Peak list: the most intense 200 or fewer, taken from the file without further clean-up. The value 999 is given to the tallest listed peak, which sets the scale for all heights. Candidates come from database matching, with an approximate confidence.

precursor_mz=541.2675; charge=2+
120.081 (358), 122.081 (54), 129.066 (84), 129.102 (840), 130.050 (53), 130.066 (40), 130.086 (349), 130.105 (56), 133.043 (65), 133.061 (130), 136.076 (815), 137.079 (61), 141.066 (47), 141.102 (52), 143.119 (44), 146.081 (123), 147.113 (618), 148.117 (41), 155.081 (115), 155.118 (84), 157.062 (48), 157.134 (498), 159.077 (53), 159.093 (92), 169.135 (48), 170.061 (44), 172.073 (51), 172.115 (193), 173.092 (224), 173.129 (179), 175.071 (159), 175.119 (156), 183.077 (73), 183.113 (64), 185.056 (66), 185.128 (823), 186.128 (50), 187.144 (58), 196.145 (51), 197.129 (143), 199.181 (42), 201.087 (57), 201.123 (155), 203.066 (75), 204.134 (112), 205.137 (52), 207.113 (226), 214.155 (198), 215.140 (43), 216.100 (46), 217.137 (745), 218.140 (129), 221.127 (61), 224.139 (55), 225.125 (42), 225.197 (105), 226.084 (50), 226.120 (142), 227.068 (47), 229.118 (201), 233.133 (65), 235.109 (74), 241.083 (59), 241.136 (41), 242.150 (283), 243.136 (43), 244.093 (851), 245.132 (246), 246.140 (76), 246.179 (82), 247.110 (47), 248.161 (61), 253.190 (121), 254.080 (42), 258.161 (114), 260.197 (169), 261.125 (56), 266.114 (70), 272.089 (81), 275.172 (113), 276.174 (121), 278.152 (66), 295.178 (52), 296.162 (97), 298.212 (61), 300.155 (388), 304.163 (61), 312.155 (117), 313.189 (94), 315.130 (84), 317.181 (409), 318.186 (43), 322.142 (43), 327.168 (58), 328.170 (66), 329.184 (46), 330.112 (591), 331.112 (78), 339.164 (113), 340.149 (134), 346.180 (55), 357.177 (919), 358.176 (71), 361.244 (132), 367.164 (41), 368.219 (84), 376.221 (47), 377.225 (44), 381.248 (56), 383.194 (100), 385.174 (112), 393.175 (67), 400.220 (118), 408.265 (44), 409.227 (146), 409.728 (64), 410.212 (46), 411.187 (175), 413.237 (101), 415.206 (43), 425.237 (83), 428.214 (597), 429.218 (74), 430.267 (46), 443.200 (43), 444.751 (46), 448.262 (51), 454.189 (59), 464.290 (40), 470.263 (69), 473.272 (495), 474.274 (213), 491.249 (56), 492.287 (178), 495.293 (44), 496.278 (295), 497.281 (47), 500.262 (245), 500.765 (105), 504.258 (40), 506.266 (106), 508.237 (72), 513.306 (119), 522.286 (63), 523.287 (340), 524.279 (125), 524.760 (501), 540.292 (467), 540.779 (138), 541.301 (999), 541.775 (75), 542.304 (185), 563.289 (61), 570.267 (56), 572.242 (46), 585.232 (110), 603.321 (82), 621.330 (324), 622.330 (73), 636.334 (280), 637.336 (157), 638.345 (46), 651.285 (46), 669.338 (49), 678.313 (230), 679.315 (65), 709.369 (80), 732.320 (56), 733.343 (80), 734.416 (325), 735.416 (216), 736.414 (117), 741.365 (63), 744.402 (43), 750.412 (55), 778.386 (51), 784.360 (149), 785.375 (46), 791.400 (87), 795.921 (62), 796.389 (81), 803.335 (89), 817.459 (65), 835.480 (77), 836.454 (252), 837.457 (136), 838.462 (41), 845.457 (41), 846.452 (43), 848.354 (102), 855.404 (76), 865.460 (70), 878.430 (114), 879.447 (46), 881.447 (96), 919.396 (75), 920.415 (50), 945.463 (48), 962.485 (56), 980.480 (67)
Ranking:
  EAM(ox)LEMTLK - 0.99
Modified residues: oxidation on M3; Molecular formula: C45H80N10O16S2; Precursor error: +0.9 ppm; Explained intensity: 17%; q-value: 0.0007; Neutral mass: 1080.520 Da
Peak identities:
* 129.102 = y1-H2O
* 147.113 = y1
* 330.112 = b3-H2O
* 130.086 = y1-NH3
* 734.416 = y6
* 621.330 = y5
* 173.092 = a2
* 735.416 = y6 iso1
* 474.274 = y4-H2O
* 492.287 = y4
* 260.197 = y2
* 361.244 = y3
* 736.414 = y6 iso2
* 881.447 = y7
* 603.321 = y5-H2O
* 331.112 = b3-H2O iso1
* 183.077 = b2-H2O
* 622.330 = y5 iso1
* 201.087 = b2
* 572.242 = b5-H2O
* 443.200 = b4-H2O
* 148.117 = y1 iso1

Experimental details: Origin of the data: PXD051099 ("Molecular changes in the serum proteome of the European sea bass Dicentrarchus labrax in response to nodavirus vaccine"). Species sampled: Dicentrarchus labrax. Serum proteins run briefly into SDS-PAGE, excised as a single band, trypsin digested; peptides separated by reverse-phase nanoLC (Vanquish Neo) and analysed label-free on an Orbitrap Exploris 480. Experimental condition: material: blood serum. Protease: trypsin. Instrument for these spectra: Orbitrap Exploris 480.